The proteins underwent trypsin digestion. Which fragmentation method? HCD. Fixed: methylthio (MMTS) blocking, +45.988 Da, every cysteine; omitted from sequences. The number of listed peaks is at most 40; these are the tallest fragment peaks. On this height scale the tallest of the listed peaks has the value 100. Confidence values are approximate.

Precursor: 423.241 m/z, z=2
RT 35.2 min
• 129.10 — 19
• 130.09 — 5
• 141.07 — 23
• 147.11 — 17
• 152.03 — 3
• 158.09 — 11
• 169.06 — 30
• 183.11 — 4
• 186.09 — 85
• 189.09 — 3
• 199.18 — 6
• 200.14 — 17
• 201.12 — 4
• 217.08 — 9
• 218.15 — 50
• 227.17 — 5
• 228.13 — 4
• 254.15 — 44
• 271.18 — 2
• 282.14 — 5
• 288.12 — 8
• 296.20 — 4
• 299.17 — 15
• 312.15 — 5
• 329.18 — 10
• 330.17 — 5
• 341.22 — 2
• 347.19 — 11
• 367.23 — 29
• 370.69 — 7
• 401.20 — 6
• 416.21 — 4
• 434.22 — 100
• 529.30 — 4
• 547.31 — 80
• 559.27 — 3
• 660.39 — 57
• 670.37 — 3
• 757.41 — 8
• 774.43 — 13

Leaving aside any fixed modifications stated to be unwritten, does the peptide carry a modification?
No, none.

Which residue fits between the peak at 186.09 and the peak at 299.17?
The observed gap, 113.08, agrees with the residue mass of leucine or isoleucine (L/I), 113.08.

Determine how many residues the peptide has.
Residues: 8.

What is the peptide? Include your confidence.
ANLLSEAK
P(correct): 99%

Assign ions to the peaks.
| m/z | ion |
|---|---|
| 129.10 | y1-H2O |
| 130.09 | y1-NH3 |
| 147.11 | y1 |
| 158.09 | a2 |
| 169.06 | b2-NH3 |
| 186.09 | b2 |
| 189.09 | internal SE-CO |
| 199.18 | internal LL-CO |
| 200.14 | y2-H2O |
| 201.12 | y2-NH3 |
| 217.08 | internal SE |
| 218.15 | y2 |
| 227.17 | internal LL |
| 228.13 | internal NL |
| 271.18 | a3 |
| 282.14 | b3-NH3 |
| 288.12 | internal SEA |
| 299.17 | b3 |
| 329.18 | y3-H2O |
| 330.17 | y3-NH3 |
| 341.22 | internal NLL |
| 347.19 | y3 |
| 401.20 | internal LSEA |
| 416.21 | y4-H2O |
| 434.22 | y4 |
| 529.30 | y5-H2O |
| 547.31 | y5 |
| 660.39 | y6 |
| 757.41 | y7-NH3 |
| 774.43 | y7 |

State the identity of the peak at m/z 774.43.
The ion at m/z 774.43 is y7, corresponding to the last 7 residues (NLLSEAK), charge 1+.

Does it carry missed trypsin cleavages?
The peptide contains none.

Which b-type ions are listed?
b2 and b3.